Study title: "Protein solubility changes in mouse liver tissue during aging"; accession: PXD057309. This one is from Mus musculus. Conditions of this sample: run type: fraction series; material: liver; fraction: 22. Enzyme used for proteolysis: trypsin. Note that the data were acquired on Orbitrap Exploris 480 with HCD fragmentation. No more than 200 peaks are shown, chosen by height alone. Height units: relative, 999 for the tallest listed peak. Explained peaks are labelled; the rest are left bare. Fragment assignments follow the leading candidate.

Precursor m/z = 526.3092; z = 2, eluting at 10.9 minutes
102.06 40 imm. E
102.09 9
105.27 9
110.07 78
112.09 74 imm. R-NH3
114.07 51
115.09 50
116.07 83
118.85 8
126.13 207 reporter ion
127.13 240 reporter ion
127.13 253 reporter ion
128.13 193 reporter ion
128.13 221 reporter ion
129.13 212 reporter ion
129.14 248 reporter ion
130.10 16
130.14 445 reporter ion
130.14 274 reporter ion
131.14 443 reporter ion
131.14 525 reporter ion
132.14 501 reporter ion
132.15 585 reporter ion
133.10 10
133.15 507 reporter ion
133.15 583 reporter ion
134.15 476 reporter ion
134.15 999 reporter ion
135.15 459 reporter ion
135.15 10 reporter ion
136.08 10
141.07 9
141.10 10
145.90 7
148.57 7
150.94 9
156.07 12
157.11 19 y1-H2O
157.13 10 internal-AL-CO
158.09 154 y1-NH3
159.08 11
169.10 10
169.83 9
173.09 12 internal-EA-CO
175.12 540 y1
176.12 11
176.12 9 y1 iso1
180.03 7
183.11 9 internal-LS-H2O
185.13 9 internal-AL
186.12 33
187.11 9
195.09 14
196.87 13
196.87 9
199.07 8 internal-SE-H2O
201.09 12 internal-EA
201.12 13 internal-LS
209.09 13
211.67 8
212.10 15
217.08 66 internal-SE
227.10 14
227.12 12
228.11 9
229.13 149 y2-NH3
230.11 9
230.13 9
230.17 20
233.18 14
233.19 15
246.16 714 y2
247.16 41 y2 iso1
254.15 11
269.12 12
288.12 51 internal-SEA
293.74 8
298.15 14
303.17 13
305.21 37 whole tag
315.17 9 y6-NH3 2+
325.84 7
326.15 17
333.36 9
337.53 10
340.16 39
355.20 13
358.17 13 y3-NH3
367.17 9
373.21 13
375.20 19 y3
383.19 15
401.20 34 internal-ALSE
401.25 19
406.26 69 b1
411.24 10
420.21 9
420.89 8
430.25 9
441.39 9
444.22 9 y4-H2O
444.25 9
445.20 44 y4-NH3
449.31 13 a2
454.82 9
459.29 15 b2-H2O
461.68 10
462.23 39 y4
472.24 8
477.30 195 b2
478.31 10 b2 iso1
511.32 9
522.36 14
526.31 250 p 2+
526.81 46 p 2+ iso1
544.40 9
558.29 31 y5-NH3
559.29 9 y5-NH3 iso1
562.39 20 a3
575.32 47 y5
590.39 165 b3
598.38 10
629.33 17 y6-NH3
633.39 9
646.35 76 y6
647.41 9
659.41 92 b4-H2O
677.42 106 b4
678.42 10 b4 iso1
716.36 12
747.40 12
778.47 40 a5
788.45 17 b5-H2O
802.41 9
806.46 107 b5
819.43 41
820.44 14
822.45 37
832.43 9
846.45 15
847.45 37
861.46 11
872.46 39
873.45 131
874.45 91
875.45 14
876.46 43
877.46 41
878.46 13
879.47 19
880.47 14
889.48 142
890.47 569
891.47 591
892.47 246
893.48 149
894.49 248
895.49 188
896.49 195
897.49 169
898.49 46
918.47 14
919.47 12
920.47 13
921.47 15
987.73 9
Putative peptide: [+304.2071]-TALSEAR
Confidence in the match: 0.99
Modified residues: a TMTpro tag on the N-terminus
Chemical formula: C38[13C]7H79N11[15N]2O15
Theoretical neutral mass: 1050.5994 Da
Error: +4.2 ppm
Matched intensity: 72%
Backbone bonds with an ion: 6 of 6
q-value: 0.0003
Organism: Mus musculus